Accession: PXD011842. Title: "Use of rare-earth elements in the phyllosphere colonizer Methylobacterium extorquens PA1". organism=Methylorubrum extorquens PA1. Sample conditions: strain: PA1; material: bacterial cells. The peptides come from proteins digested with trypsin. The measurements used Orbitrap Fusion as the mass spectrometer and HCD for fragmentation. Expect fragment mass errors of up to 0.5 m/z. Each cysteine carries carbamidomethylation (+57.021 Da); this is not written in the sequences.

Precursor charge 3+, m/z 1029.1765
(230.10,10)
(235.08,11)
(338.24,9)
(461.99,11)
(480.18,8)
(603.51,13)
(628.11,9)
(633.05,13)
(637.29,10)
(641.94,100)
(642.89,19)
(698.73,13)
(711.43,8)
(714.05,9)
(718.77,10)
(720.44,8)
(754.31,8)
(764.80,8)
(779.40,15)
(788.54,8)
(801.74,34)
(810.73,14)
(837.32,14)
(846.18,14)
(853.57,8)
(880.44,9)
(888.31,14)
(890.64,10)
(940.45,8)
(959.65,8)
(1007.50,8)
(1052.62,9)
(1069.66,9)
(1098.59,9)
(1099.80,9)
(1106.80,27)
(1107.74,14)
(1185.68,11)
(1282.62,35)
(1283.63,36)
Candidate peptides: {"YALAALAERFPAEDTAIPSGTSSEEAVYR": "strong"}
Calculated mass: 3084.5040 Da
Precursor mass error: +1.2 ppm
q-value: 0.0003
Neutral mass: 3084.508 Da
Order taken from the database: Y1-A2, L3-L6, A7-R9, P11-T15, G20-T21, S23-E24, E25-V27, Y28-R29
Interpreted peaks:
235.08: b2
338.24: y2
480.18: b9 2+
603.51: b6
637.29: y5
641.94: y12 2+
698.73: y13 2+
801.74: b15-H2O 2+
810.73: b15 2+
846.18: b16 2+
853.57: y7
940.45: y8
959.65: b9
1098.59: y10
1106.80: b10
1107.74: b10 iso1
1185.68: y11
1282.62: y12